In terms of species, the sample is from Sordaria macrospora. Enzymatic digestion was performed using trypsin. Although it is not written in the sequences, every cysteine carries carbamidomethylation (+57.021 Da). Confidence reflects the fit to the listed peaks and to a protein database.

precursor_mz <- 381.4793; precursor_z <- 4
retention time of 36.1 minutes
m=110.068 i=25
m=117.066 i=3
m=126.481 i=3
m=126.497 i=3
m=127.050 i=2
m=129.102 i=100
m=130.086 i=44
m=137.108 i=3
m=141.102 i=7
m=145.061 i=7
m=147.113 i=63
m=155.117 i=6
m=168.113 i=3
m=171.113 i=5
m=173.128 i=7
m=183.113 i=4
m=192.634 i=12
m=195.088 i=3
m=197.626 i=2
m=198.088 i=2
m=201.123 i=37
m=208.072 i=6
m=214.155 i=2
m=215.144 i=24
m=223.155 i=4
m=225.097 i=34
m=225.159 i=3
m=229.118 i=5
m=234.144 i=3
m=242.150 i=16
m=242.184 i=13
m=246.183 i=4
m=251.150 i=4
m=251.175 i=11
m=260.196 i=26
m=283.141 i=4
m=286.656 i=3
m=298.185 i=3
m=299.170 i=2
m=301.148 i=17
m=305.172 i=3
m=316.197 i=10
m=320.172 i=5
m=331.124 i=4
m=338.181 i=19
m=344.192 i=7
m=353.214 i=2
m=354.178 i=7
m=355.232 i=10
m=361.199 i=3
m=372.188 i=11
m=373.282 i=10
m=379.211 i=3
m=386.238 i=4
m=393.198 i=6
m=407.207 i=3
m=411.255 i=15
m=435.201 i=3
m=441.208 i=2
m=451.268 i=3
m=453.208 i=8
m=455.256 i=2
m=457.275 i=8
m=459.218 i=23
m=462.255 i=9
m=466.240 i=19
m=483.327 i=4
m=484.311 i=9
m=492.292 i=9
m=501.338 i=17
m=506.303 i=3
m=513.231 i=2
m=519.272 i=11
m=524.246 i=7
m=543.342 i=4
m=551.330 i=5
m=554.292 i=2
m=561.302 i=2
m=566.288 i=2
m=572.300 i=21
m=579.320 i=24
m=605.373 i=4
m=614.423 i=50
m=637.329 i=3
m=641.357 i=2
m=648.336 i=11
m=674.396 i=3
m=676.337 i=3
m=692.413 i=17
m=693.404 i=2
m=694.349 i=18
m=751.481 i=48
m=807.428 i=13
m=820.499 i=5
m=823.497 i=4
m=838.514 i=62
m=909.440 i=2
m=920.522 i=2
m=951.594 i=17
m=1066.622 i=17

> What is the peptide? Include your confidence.
LKGSADLSHIQIIK (prob. 0.99)

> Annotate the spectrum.
y1: 147.113
y2: 260.196
y3: 373.282
y4: 501.338
y4^2+: 251.175
y5: 614.423
y6: 751.481
y7: 838.514
y8: 951.594
y9: 1066.622
y12^2+: 641.357
b2: 242.184
b4: 386.238
b5: 457.275
b6: 572.300
b6^2+: 286.656
y1-H2O: 129.102
y1-NH3: 130.086
y4-H2O: 483.327
y4-NH3: 484.311
y7-H2O: 820.499
b2-NH3: 225.159
b3-H2O^2+: 141.102
b6-H2O: 554.292
internal GS-CO: 117.066
internal GS-H2O: 127.050
internal GS: 145.061
internal LS-CO: 173.128
internal LS-H2O: 183.113
internal LS: 201.123
internal IQ-CO: 214.155
internal HI-CO: 223.155
internal SH: 225.097
internal DL: 229.118
internal IQ: 242.150
internal HI: 251.150
internal LSH-H2O: 320.172
internal GSAD: 331.124
internal LSH: 338.181
internal KGSA: 344.192
internal IQI: 355.232
internal HIQ: 379.211
internal LSHI: 451.268
internal DLSH: 453.208
internal SHIQ: 466.240
internal HIQI: 492.292
immonium H: 110.068

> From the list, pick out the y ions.
y1, y2, y3, y4, y5, y6, y7, y8, y9 and y12.